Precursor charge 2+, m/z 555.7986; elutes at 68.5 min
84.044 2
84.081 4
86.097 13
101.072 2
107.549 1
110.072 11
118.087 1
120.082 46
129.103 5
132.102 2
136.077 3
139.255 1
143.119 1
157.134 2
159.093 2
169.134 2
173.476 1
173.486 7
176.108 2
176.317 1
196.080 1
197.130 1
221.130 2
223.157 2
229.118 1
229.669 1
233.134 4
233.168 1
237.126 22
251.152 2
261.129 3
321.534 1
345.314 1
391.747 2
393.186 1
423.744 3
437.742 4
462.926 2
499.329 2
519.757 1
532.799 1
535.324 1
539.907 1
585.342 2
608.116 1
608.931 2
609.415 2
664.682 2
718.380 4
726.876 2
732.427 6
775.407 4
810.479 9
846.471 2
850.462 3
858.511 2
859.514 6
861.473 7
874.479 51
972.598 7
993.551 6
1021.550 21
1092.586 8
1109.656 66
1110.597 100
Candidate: M(+15.99)LDKLTGVFA
Certainty: 0.95
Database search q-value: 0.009
Residues the ladder does not order: M1-L2, D3-T6
Fragment assignments: y2 = 237.126, y8 = 850.462, b2 = 261.129, b6 = 718.380, b7 = 775.407, b8 = 874.479, b8^2 = 437.742, b9 = 1021.550, b2-CH4SO = 197.130, b8-CH4SO = 810.479, a2 = 233.134, a9 = 993.551, precursor = 1110.597, immonium K-NH3 = 84.081, immonium L/I = 86.097, immonium F = 120.082

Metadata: Species of origin: Homo sapiens. A protease was not used on the sample before the peptides were measured. MS instrument: Orbitrap Fusion.